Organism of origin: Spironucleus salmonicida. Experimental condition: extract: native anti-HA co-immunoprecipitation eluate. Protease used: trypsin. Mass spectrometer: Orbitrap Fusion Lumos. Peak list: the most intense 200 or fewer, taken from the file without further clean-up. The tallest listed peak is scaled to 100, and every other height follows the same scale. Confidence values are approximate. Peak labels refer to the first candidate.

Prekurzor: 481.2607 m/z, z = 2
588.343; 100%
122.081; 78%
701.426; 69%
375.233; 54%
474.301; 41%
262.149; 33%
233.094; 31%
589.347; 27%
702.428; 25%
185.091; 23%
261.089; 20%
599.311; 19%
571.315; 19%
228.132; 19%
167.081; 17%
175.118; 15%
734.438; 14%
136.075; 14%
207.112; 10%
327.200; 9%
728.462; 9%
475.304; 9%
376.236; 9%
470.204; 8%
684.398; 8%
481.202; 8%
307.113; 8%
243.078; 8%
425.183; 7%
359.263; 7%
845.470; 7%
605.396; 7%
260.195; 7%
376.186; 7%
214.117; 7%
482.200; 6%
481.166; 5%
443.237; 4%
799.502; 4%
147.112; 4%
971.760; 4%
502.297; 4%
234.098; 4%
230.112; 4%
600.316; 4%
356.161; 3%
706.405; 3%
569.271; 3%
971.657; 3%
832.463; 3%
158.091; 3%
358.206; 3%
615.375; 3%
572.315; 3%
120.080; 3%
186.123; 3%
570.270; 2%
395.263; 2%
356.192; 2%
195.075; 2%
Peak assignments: 175.118 is y1 +R, 262.149 is y2 +S, 375.233 is y3 +L, 474.301 is y4 +V, 588.343 is y5 +N, 701.426 is y6 +I, 832.463 is y7 +M, 261.089 is b2 +EM, 158.091 is y1-NH3, 358.206 is y3-NH3, 571.315 is y5-NH3, 684.398 is y6-NH3, 243.078 is b2-H2O, 356.161 is b3-H2O, 470.204 is b4-H2O, 569.271 is b5-H2O, 233.094 is a2, 186.123 is internal-NV-CO, 214.117 is internal-NV, 228.132 is internal-IN, 327.200 is internal-INV, 234.098 is a2 M+1, 376.236 is y3 M+1, 475.304 is y4 M+1, 570.270 is b5-H2O M+1, 572.315 is y5-NH3 M+1, 589.347 is y5 M+1, 702.428 is y6 M+1
Best candidate: EMINVLSR
Confidence: high
Other possibilities: none found
Modified residues: none | Chemical formula: C40H72N12O13S | Calculated monoisotopic mass: 960.5063 Da | Precursor mass error: +0.6 ppm | Matched intensity: 64% | Cleavages seen: 7 of 7 | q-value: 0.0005 | Taxon: Spironucleus salmonicida | Precursor neutral mass: 960.507 Da | Residues whose order the peaks leave open: none